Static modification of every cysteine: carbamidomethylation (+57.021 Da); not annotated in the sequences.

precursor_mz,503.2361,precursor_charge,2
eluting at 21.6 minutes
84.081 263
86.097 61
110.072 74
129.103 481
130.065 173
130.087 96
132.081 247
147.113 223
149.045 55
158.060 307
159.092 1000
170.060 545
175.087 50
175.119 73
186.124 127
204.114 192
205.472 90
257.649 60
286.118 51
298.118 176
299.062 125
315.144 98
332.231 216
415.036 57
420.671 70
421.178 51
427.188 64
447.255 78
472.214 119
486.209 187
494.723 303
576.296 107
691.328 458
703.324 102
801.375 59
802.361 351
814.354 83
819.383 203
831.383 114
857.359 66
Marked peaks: 147.113 is y1, 332.231 is y3, 447.255 is y4, 576.296 is y5, 691.328 is y6, 819.383 is y7, 315.144 is b2, 129.103 is y1-H2O, 130.087 is y1-NH3, 801.375 is y7-H2O, 802.361 is y7-NH3, 298.118 is b2-NH3, 421.178 is b7-H2O++, 494.723 is prec-NH3++, 186.124 is GK internal, 84.081 is K-NH3 immonium, 159.092 is W immonium
ID: WQDEDGKK
Certainty: 99%
Not ruled out: none in contention
Error: +1.3 ppm
Intensity explained: 59%
Backbone bonds with an ion: 6 of 7
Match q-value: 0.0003
Organism: Homo sapiens
Measured neutral mass: 1004.458 Da
Order not shown by the fragments: G6-K7

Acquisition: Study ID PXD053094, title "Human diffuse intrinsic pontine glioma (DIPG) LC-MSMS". This one is from Homo sapiens. Experimental condition: material: anti-Flag immunoprecipitate from whole-cell lysate; extract: Flag affinity pull-down, SDS-PAGE gel bands. Digestion enzyme: trypsin. The fragmentation method was HCD, and the measurements were made on Q Exactive HF.